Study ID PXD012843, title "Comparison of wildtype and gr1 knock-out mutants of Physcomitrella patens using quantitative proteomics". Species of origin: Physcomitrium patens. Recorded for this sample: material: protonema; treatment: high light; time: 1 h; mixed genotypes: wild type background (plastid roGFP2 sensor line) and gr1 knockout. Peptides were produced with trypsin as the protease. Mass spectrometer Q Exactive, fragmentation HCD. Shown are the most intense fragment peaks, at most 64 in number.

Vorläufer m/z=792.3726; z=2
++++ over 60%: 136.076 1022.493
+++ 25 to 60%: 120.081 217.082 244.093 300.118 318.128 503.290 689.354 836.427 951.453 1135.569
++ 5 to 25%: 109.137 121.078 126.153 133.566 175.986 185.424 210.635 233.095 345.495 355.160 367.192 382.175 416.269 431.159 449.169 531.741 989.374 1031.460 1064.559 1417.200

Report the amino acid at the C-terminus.
Arginine (R).

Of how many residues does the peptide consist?
Residues: 15.

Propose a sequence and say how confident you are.
TDTMIADFGESAIGR (confident, 99%)

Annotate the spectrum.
{"120.081": "Imm-F", "217.082": "b2", "233.095": "internal TM", "300.118": "b3-18", "318.128": "b3", "416.269": "y4", "431.159": "b4-18", "449.169": "b4", "503.290": "y5", "689.354": "y7", "836.427": "y8", "951.453": "y9", "1022.493": "y10", "1135.569": "y11"}

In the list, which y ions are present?
y4, y5, y7, y8, y9, y10 and y11.

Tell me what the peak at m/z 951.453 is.
It is y9 at m/z 951.453: the last 9 residues (DFGESAIGR), charge 1+.

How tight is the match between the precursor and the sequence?
Calculated m/z: 792.3721; error: +0.6 ppm.

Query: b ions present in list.
b2, b3 and b4.